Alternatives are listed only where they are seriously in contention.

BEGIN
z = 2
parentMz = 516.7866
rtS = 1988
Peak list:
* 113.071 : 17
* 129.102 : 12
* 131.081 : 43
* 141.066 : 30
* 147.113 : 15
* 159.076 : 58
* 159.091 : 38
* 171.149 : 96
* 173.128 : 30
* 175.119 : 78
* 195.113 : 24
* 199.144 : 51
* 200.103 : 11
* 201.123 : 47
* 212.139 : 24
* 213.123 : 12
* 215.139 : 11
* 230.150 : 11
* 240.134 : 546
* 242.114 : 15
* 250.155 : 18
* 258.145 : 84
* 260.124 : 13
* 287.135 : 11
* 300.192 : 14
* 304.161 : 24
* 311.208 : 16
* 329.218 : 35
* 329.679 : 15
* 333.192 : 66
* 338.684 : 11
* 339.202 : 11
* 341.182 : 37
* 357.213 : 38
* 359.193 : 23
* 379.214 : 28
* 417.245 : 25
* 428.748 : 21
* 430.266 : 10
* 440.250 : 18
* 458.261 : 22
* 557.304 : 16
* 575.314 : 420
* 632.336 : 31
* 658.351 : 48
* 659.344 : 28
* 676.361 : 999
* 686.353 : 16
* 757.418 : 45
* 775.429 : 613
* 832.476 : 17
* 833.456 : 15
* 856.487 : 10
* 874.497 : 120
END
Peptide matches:
1) GTVVTGTLER (0.99)
Molecular formula: C43H77N13O16
Monoisotopic mass: 1031.5611 Da
Mass error: -2.4 ppm
Neutral mass: 1031.559 Da
Order taken from the database: G1-T2, G6-T7
Peak annotations: 131.081 is a2 | 141.066 is b2-H2O | 159.076 is b2 | 171.149 is int(VV-CO) | 173.128 is int(TV-CO) | 175.119 is y1 | 199.144 is int(VV) | 201.123 is int(TV) | 215.139 is int(TL) | 230.150 is a3 | 240.134 is b3-H2O | 242.114 is int(TGT-H2O) | 258.145 is b3 | 260.124 is int(TGT) | 287.135 is y2-NH3 | 300.192 is int(TVV) | 304.161 is y2 | 329.218 is a4 | 329.679 is y6-H2O++ | 338.684 is y6++ | 339.202 is b4-H2O | 357.213 is b4 | 359.193 is int(VTGT) | 379.214 is y7-H2O++ | 417.245 is y3 | 428.748 is y8-H2O++ | 430.266 is a5 | 440.250 is b5-H2O | 458.261 is b5 | 557.304 is y5-H2O | 575.314 is y5 | 658.351 is y6-H2O | 676.361 is y6 | 757.418 is y7-H2O | 775.429 is y7 | 856.487 is y8-H2O | 874.497 is y8

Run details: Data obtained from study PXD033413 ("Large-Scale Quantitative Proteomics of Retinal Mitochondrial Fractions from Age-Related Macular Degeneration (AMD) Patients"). The sample analysed here came from Homo sapiens. Recorded for this sample: material: retinal pigment epithelium, organelle-enriched fraction; clinical group: no AMD (Minnesota Grading System stage 1). The peptides result from digestion with trypsin. Instrument: Orbitrap Fusion Lumos.